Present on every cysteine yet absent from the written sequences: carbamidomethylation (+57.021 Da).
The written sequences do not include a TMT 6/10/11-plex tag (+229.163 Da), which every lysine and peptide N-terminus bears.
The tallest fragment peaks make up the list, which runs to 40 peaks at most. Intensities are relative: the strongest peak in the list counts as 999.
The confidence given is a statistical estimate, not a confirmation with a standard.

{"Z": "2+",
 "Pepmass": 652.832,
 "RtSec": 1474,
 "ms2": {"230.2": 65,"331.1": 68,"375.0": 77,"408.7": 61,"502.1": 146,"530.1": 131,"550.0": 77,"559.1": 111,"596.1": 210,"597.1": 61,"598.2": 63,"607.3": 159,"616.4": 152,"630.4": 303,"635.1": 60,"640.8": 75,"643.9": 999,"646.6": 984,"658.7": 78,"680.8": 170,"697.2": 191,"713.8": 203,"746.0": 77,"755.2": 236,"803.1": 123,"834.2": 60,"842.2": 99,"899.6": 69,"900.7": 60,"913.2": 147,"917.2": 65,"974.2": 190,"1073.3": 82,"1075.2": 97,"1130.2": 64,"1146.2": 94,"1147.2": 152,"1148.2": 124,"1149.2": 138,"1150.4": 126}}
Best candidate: TGNGPVSACGR
Chance of being right: 99%
Mods: only the fixed ones; Chemical formula: C49[13C]4H90N17[15N]O18S; Intensity explained: 40%; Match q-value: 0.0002; Protein match: Double-stranded RNA-binding protein Staufen homolog 1 (Stau1, Q9Z108); Species: Mus musculus; Neutral mass: 1303.649 Da; Residues whose order the peaks leave open: P5-V6
Assignments: b1 at 331.1, y3-NH3 at 375.0, b3 at 502.1, y5 at 550.0, b4 at 559.1, p-H2O²⁺ at 643.9, y7 at 746.0, b6 at 755.2, y8 at 803.1, b7 at 842.2, b8 at 913.2, y9 at 917.2, y10 at 974.2, b9 at 1073.3, b10 at 1130.2

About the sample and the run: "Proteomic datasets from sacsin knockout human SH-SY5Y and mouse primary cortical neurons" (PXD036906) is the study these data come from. Origin (species): Mus musculus. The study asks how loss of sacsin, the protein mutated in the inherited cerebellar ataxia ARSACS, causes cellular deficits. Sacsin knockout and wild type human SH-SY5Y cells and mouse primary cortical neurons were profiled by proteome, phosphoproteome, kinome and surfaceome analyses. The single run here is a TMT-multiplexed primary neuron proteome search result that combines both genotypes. Protein digestion was performed with trypsin. Fragmentation method: CID. Expect fragment mass errors of up to 0.5 m/z.